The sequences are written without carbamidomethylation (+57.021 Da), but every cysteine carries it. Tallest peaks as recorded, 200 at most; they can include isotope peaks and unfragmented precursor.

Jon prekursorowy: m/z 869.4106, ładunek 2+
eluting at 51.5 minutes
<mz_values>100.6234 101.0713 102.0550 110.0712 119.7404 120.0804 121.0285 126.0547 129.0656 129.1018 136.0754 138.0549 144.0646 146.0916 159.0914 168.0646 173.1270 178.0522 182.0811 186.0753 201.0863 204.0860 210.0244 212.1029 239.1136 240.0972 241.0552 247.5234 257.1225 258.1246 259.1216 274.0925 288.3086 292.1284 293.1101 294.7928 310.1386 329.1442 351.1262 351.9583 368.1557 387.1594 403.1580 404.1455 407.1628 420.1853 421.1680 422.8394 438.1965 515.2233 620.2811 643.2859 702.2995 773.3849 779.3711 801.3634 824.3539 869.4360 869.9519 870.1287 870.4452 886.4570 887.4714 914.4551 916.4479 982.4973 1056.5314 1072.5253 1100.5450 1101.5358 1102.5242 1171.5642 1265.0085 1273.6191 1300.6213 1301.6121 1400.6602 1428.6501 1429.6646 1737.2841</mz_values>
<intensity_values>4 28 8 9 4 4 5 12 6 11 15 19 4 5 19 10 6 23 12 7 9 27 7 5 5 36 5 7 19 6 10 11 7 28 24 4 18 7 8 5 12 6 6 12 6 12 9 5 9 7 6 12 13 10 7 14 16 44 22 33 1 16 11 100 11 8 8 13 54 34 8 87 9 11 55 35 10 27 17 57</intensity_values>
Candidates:
1) LSDDDRVIWAEQQY | 99%
Mods: none
Elemental formula: C76H112N20O27
Theoretical neutral mass: 1736.8006 Da
Error: +3.5 ppm
Backbone bonds with an ion: 8 of 13
Protein match: Neuroendocrine convertase 1 (PCSK1, P29120)
Protein positions: 90-103
Organism: Homo sapiens
Neutral mass: 1736.807 Da
Stretches of unproven order: L1-R6
Peak annotations: 914.4551 = b8, 1171.5642 = b10, 1300.6213 = b11, 1100.5450 = b9, 292.1284 = y2-H2O, 101.0713 = immonium Q, 1428.6501 = b12, 293.1101 = y2-NH3, 159.0914 = immonium W, 257.1225 = internal QQ, 310.1386 = y2, 1429.6646 = b12 M+1, 886.4570 = a8, 824.3539 = y6, 136.0754 = immonium Y, 801.3634 = b7, 702.2995 = b6, 420.1853 = y3-H2O, 182.0811 = y1, 201.0863 = internal AE, 438.1965 = y3, 421.1680 = y3-NH3, 102.0550 = immonium E, 329.1442 = internal AEQ, 515.2233 = internal WAEQ, 387.1594 = internal DDR, 173.1270 = a2, 258.1246 = internal WA

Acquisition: Species listed for the study: Homo sapiens and Mus musculus. No protease step here; the peptides were measured undigested. Spectra were acquired on Q Exactive.